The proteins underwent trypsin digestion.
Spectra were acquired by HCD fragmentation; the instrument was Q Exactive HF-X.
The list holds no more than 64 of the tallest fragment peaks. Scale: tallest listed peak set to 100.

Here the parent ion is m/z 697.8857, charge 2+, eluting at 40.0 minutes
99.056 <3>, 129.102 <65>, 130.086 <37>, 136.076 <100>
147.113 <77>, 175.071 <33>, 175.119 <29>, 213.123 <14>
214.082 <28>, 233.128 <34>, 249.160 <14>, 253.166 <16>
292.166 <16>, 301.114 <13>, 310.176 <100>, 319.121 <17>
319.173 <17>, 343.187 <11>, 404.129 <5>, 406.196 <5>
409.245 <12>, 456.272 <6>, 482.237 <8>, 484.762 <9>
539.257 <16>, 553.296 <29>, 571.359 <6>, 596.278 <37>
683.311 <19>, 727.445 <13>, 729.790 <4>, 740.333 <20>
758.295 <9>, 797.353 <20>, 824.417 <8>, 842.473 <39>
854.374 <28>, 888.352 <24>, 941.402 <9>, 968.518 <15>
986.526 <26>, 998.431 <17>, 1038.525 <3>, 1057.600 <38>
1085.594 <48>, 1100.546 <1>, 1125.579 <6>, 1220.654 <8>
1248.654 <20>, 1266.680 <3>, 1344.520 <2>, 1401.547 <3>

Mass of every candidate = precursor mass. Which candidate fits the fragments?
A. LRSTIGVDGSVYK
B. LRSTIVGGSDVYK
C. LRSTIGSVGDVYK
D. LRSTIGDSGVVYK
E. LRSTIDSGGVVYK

Select A (LRSTIGVDGSVYK). Series b and y, matched ions: 12 for A, 10 for B, 9 for C, 9 for D and 9 for E.

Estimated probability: 99%
Peak annotations: y2 (310.176), imm. Y (136.076), y1 (147.113), y1-18 (129.102), b11 (1085.594), b8 (842.473), a11 (1057.600), y1-17 (130.086), y5 (553.296), b10 (986.526), b12 (1248.654), y2-18 (292.166), b2-17 (253.166), b10-18 (968.518), b7 (727.445), y3 (409.245), b10-18^2+ (484.762), y8 (824.417), b5 (571.359), y11 (1125.579)